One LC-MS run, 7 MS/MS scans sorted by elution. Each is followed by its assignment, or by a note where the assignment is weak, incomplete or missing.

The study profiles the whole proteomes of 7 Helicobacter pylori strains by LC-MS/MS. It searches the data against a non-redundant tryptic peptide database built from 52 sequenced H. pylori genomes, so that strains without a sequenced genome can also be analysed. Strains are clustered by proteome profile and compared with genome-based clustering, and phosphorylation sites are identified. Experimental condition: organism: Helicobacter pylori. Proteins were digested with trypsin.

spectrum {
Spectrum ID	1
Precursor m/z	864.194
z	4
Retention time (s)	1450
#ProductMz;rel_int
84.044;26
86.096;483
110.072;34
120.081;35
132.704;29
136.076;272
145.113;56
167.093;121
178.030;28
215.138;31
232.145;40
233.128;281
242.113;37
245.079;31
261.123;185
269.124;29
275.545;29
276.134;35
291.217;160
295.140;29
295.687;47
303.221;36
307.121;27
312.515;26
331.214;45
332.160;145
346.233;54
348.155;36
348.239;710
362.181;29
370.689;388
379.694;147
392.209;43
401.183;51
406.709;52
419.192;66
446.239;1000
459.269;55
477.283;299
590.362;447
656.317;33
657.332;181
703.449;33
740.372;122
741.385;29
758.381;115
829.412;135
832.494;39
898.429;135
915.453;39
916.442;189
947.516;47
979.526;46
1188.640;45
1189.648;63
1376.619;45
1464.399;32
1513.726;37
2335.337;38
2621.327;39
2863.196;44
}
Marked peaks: 291.217 -> y1, 348.239 -> y2, 477.283 -> y3, 590.362 -> y4, 295.687 -> y4++, 703.449 -> y5, 832.494 -> y6, 331.214 -> y2-NH3, 459.269 -> y3-H2O, 84.044 -> immonium E-H2O, 86.096 -> immonium L/I, 120.081 -> immonium F, 136.076 -> immonium Y
Proposed peptides:
1. [iTRAQ4plex]-RPVVVEPISDEDWYLFC[Carbamidomethyl]GDTVEILEGK[iTRAQ4plex] (0.90)
Monoisotopic mass: 3452.7417 Da
Cleavages seen: 6 of 26
Residues whose order the peaks leave open: R1-V21

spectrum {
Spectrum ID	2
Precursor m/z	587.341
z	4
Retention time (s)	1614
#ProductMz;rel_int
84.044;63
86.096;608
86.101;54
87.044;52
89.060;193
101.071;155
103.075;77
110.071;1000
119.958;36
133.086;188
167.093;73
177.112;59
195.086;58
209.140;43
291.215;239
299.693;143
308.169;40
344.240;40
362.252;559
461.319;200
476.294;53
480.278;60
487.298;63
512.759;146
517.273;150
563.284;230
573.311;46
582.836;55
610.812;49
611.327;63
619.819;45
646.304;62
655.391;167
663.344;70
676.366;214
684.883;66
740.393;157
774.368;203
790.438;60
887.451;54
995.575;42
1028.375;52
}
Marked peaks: 291.215 -> y1, 362.252 -> y2, 461.319 -> y3, 299.693 -> y4++, 655.391 -> y5, 487.298 -> y12+++, 517.273 -> b4, 646.304 -> b5, 774.368 -> b6, 887.451 -> b7, 512.759 -> b8++, 563.284 -> b9++, 619.819 -> b10++, 676.366 -> b11++, 740.393 -> b12++, 344.240 -> y2-H2O, 610.812 -> b10-H2O++, 611.327 -> b10-NH3++, 582.836 -> p-H2O++++, 167.093 -> int. GH-CO, 195.086 -> int. GH, 308.169 -> int. LGH, 84.044 -> immonium E-H2O, 86.096 -> immonium L/I, 101.071 -> immonium Q, 110.071 -> immonium H
Proposed peptides:
1. [iTRAQ4plex]-GLSDEQIHTILQVLGHVAK[iTRAQ4plex] (0.99)
Monoisotopic mass: 2345.3311 Da
Cleavages seen: 14 of 18
Residues whose order the peaks leave open: G1-D4, V13-L14

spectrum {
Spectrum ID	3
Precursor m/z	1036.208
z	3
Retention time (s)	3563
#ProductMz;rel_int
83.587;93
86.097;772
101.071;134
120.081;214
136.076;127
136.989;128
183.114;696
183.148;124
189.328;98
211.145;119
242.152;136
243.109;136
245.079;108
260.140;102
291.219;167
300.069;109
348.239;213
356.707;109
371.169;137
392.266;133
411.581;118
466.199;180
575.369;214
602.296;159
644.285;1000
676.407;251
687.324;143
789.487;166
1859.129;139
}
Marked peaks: 291.219 -> y1, 348.239 -> y2, 575.369 -> y4, 676.407 -> y5, 789.487 -> y6, 466.199 -> b6++, 644.285 -> b9++, 242.152 -> int. LQ, 243.109 -> int. QN, 371.169 -> int. QNQ, 86.097 -> immonium L/I, 101.071 -> immonium Q, 136.076 -> immonium Y
Proposed peptides:
1. [iTRAQ4plex]-TVHC[Carbamidomethyl]C[Carbamidomethyl]ELQDILQNQYSALITNIGK[iTRAQ4plex] (0.90)
Monoisotopic mass: 3105.5831 Da
Cleavages seen: 7 of 23
Residues whose order the peaks leave open: T1-E6, L7-D9, I10-L18, N21-I22

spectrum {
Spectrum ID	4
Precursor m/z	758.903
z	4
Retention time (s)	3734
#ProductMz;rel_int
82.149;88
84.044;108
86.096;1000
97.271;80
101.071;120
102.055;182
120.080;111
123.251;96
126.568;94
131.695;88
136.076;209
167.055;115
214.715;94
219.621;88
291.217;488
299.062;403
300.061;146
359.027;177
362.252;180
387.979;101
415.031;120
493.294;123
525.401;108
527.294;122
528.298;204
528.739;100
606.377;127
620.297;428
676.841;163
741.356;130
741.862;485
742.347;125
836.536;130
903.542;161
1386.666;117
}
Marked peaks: 291.217 -> y1, 493.294 -> y3, 606.377 -> y4, 903.542 -> y7, 620.297 -> b10++, 676.841 -> b11++, 741.356 -> b12++, 1386.666 -> y24-NH3++, 84.044 -> immonium E-H2O, 86.096 -> immonium L/I, 102.055 -> immonium E, 136.076 -> immonium Y
Proposed peptides:
1. [iTRAQ4plex]-VDIDDHTDLAIEYEVSAVPTVLAMK[iTRAQ4plex] (0.45)
2. [iTRAQ4plex]-VDIDDHTDLALEYEVSAVPTVLAMK[iTRAQ4plex] (0.45)
These differ only by I and L, which have the same mass.

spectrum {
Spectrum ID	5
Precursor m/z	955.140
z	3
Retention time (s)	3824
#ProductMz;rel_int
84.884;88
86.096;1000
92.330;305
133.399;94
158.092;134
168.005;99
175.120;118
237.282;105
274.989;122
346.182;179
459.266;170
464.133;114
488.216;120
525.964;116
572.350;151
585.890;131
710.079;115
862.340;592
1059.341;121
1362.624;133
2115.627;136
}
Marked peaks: 175.120 -> y1, 346.182 -> y4, 459.266 -> y5, 572.350 -> y6, 862.340 -> b6, 158.092 -> y1-NH3, 86.096 -> immonium L/I
Proposed peptides:
1. [iTRAQ4plex]-QEGC[Carbamidomethyl]QDIATQLISNM[Oxidation]DIDVILGGGR (0.60)

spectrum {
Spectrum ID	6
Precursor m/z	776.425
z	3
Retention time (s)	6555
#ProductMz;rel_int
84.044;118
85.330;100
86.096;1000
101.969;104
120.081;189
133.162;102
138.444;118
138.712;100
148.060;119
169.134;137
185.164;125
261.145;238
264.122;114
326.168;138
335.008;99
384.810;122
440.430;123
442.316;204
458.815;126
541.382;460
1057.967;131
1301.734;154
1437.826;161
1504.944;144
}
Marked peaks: 148.060 -> y1, 261.145 -> y2, 442.316 -> b3, 541.382 -> b4, 326.168 -> int. PVE, 84.044 -> immonium E-H2O, 86.096 -> immonium L/I, 120.081 -> immonium F
Proposed peptides:
1. [iTRAQ4plex]-AILVESGQPVEFDEPLVVIE (0.60)

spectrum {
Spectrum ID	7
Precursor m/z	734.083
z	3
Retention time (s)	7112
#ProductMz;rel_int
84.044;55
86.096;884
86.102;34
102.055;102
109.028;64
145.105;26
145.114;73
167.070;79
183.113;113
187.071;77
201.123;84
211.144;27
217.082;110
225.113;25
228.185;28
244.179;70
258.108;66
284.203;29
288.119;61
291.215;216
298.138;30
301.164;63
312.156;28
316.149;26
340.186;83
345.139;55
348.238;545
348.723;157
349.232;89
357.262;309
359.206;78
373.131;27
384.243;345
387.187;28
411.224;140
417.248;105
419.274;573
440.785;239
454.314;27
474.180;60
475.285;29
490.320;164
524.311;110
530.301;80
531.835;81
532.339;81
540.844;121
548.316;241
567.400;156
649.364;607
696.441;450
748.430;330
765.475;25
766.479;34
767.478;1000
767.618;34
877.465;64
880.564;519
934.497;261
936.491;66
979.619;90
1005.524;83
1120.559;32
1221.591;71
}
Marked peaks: 291.215 -> y1, 348.238 -> y2, 419.274 -> y3, 548.316 -> y4, 649.364 -> y5, 748.430 -> y6, 877.465 -> y7, 934.497 -> y8, 1005.524 -> y9, 1120.559 -> y10, 244.179 -> b1, 357.262 -> b2, 454.314 -> b3, 567.400 -> b4, 696.441 -> b5, 767.478 -> b6, 880.564 -> b7, 530.301 -> y4-H2O, 183.113 -> int. VT-H2O, 187.071 -> int. DA, 201.123 -> int. VT, 211.144 -> int. LP, 217.082 -> int. TD, 258.108 -> int. AGE, 288.119 -> int. TDA, 298.138 -> int. VTD-H2O, 316.149 -> int. VTD, 340.186 -> int. PLE, 345.139 -> int. TDAG, 387.187 -> int. VTDA, 411.224 -> int. PLEA, 524.311 -> int. PLEAL, 84.044 -> immonium E-H2O, 86.096 -> immonium L/I, 102.055 -> immonium E
Proposed peptides:
1. [iTRAQ4plex]-VLPLEALVTDAGEVTEAGK[iTRAQ4plex] (0.99)
Monoisotopic mass: 2199.2242 Da
Cleavages seen: 17 of 18
Residues whose order the peaks leave open: V8-T9